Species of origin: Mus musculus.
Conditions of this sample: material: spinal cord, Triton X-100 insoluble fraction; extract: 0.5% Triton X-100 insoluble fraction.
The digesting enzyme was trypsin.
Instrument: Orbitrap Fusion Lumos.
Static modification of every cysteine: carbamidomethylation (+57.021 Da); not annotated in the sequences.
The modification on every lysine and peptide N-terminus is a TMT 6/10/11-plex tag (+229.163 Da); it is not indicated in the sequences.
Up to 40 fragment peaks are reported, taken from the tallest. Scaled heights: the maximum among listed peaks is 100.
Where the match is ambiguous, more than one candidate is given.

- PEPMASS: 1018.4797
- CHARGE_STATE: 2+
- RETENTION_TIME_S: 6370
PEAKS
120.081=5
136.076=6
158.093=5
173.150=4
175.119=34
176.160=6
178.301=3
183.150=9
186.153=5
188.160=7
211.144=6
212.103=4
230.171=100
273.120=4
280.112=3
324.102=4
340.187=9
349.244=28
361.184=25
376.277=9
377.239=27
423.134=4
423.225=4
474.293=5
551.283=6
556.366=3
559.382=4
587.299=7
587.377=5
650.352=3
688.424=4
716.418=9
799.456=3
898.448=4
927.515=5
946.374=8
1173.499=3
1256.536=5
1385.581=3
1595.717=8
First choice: FPLEM[Oxidation]QVYCFDADR
Assignment confidence: firm, 99%
Mods: oxidation on M5; Formula: C88[13C]4H135N20[15N]O27S2; Matched intensity: 83%; Backbone bonds with an ion: 8 of 13; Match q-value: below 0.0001; Protein's organism: Mus musculus; Precursor neutral mass: 2034.945 Da
Ion assignments:
* 175.119 = y1
* 361.184 = y3
* 946.374 = y7
* 1173.499 = y9
* 377.239 = b1
* 474.293 = b2
* 587.377 = b3
* 716.418 = b4
* 158.093 = y1-NH3
* 273.120 = y2-NH3
* 1256.536 = y10-CH4SO
* 1385.581 = y11-CH4SO
* 1595.717 = y13-CH4SO
* 799.456 = b5-CH4SO
* 927.515 = b6-CH4SO
* 349.244 = a1
* 559.382 = a3
* 688.424 = a4
* 183.150 = int(PL-CO)
* 211.144 = int(PL)
* 324.102 = int(YC)
* 340.187 = int(PLE)
* 423.134 = int(CFD)
* 120.081 = imm. F
* 136.076 = imm. Y
* 230.171 = cleaved tag